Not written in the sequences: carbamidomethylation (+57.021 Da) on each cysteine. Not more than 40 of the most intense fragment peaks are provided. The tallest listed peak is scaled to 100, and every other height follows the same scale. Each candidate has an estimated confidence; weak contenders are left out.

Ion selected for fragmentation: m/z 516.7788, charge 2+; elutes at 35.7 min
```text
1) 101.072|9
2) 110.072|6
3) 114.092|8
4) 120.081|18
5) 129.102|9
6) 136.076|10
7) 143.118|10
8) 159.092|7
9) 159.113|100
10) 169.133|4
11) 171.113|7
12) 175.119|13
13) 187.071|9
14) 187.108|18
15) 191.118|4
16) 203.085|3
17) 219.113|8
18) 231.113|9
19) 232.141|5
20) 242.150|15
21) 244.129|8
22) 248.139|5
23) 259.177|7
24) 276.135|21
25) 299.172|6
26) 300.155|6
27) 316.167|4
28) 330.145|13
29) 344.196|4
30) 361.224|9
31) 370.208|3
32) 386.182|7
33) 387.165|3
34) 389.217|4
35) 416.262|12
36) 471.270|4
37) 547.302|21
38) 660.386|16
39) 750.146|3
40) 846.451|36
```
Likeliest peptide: SVGEIMAIGR
Confidence: high, 99%
Modified residues: none; Chemical formula: C43H77N13O14S; Calculated mass: 1031.5434 Da; Precursor mass error: -0.3 ppm; Precursor neutral mass: 1031.543 Da
Matched peaks: y1 (175.12), y2 (232.14), y4 (416.26), y5 (547.30), y6 (660.39), y8 (846.45), b2 (187.11), b3 (244.13), a2 (159.11), int. IG-CO (143.12), int. IG (171.11), int. GE (187.07), int. MA (203.09), int. AIG (242.15), int. GEI (300.16), int. IMA (316.17)

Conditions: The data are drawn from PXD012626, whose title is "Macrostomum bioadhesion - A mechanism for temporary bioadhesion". Species: Macrostomum lignano. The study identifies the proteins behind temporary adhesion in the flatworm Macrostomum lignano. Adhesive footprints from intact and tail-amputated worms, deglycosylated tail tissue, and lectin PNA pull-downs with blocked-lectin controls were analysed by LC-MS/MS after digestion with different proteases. Sample conditions: strain: DV1. Protein cleavage by trypsin. The instrument in this experiment was Q Exactive; ions were fragmented by HCD.